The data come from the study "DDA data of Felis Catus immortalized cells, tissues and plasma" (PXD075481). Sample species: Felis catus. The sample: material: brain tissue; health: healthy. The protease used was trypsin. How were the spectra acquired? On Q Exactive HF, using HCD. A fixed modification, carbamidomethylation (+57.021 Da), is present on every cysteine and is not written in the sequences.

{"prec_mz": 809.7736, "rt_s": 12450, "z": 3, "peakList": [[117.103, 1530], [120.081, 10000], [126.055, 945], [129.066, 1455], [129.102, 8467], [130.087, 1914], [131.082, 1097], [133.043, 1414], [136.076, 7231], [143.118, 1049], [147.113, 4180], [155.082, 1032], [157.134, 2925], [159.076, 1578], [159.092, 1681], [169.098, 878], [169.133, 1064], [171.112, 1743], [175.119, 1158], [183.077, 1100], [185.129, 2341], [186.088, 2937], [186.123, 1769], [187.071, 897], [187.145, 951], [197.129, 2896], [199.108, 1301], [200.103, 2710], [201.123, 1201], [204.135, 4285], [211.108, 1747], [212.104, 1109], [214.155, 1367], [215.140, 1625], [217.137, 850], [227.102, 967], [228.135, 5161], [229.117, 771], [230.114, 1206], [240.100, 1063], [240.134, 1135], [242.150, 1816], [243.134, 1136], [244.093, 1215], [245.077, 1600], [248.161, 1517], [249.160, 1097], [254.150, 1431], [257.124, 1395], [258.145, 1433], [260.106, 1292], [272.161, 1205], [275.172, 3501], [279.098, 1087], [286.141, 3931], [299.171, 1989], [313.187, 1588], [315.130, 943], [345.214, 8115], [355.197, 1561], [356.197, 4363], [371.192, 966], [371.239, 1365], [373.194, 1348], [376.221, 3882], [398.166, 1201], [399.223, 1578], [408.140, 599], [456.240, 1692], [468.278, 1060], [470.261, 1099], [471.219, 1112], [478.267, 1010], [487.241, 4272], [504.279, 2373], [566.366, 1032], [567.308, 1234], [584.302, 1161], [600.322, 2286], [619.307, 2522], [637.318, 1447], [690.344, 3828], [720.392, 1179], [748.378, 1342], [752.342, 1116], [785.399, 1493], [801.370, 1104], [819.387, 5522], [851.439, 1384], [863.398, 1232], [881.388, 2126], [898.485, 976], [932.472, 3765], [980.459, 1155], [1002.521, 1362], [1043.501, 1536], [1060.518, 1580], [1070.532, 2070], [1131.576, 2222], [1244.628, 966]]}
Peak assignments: 147.113 [y1], 204.135 [y2], 275.172 [y3], 376.221 [y4], 504.279 [y5], 619.307 [y6], 690.344 [y7], 819.387 [y8], 932.472 [y9], 1131.576 [y11], 228.135 [b2], 356.197 [b3], 600.322 [b5], 785.399 [b7], 898.485 [b8], 1070.532 [b10], 129.102 [y1-H2O], 130.087 [y1-NH3], 186.123 [y2-H2O], 258.145 [y3-NH3], 801.370 [y8-H2O], 1043.501 [y10-NH3], 211.108 [b2-NH3], 212.104 [internal TAG-H2O], 230.114 [internal TAG], 286.141 [internal IDG], 299.171 [internal IGQ], 313.187 [internal LAQ], 315.130 [internal ADQ], 371.192 [internal QLE], 373.194 [internal QMI], 399.223 [internal IDGL]
Likeliest peptide: VQQMIGQIDGLLAQLEADQTAGK (prob. 90%)
Modifications: none
Elemental formula: C103H175N29O36S
Cleavages seen: 16 of 22
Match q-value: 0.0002
Taxon: Felis catus
Precursor neutral mass: 2426.299 Da